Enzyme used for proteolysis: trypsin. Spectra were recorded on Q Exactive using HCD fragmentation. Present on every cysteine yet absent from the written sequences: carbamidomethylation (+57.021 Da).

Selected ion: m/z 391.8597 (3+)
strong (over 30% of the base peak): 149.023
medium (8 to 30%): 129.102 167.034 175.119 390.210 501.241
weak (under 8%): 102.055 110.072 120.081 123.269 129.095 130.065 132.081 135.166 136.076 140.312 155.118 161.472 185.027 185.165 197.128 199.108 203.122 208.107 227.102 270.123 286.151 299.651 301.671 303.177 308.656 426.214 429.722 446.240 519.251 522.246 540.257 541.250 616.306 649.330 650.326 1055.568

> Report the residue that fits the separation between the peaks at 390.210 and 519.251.
Observed 129.041, residue mass 129.043, matched to glutamate (E).

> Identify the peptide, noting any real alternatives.
EWKNPESQR (prob. 99%)

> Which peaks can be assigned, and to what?
390.210 [y3] | 175.119 [y1] | 501.241 [y4-H2O] | 540.257 [b4-H2O] | 308.656 [y5++] | 102.055 [a1] | 616.306 [y5] | 519.251 [y4] | 299.651 [y5-H2O++] | 426.214 [b3-H2O] | 303.177 [y2] | 429.722 [y7++] | 286.151 [y2-NH3]